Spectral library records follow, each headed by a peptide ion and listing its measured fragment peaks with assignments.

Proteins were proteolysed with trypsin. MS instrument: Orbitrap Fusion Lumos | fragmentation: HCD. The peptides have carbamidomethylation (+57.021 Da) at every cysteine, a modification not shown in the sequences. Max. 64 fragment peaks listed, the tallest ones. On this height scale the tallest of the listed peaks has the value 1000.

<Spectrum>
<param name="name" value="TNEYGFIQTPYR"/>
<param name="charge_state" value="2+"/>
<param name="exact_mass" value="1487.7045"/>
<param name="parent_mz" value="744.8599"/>
<mz>101.071 120.081 129.066 129.103 130.087 136.076 147.113 159.092 171.077 173.129 175.120 187.087 187.145 191.119 193.098 199.072 201.124 212.104 215.140 216.099 219.114 226.120 230.151 235.145 244.094 248.162 276.168 288.204 315.131 328.115 345.142 401.166 415.199 418.210 429.161 435.237 463.184 475.290 530.787 536.285 542.244 585.830 617.293 623.827 664.344 700.329 704.320 704.364 736.357 777.428 803.393 832.455 916.476 924.496 947.482 959.555 981.518 1012.545 1014.437 1060.566 1128.482 1144.581 1170.651 1273.627</mz>
<int>146 372 131 640 255 535 492 1000 114 125 234 203 117 112 111 180 136 122 118 834 209 117 143 111 203 690 122 122 107 221 579 99 98 101 539 331 125 144 114 287 104 190 109 134 444 100 123 137 96 480 316 207 140 248 448 94 961 237 123 137 166 449 154 166</int>
<label>"immonium Q" "immonium F" "" "" "" "immonium Y" "" "" "" "" "y1" "" "" "" "" "b2-NH3" "" "" "" "b2" "" "" "" "" "internal NE" "" "" "" "" "b3-NH3" "b3" "" "" "y3-NH3" "" "y3" "" "" "" "y4" "" "" "" "" "y5" "" "" "" "" "y6" "" "" "" "y7" "" "" "y8" "" "" "" "" "y9" "" "y10"</label>
</Spectrum>
Confidence in the match: 99%

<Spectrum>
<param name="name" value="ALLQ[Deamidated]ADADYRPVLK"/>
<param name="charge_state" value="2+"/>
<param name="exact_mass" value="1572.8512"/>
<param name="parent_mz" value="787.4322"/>
<mz>104.053 129.103 130.066 130.087 132.081 136.076 147.113 157.134 159.092 175.120 185.129 199.181 215.140 227.176 240.099 243.135 253.192 260.198 274.120 298.214 302.115 304.163 314.173 325.189 339.204 348.124 356.220 427.258 432.223 438.274 456.284 456.321 524.249 561.266 615.262 638.833 653.293 672.300 675.324 689.325 695.376 775.486 800.357 801.351 811.362 818.367 859.445 864.389 882.399 890.513 930.482 949.408 961.550 965.436 980.457 983.447 1076.577 1109.500 1135.488 1147.615 1222.584 1229.515 1250.515 1276.658</mz>
<int>136 129 138 69 68 100 119 406 1000 276 362 113 186 69 83 488 71 75 102 203 105 137 85 100 127 88 185 89 242 195 71 73 86 272 93 74 153 125 69 445 187 285 145 96 95 873 75 77 161 90 163 597 147 160 157 131 195 130 163 246 68 333 137 166</int>
<label>"" "y1-H2O" "" "y1-NH3" "" "immonium Y" "y1" "a2" "" "" "b2" "" "" "" "" "" "" "y2" "" "b3" "" "" "internal LQ[Deamidated]A" "" "" "" "internal LLQ[Deamidated]" "b4" "" "" "" "y4" "" "" "" "y11 2+" "" "" "" "" "y12 2+" "y6" "" "" "" "" "" "" "" "y7" "" "" "y8" "" "" "" "y9" "" "" "y10" "" "" "" "y11"</label>
</Spectrum>
Confidence in the match: 99%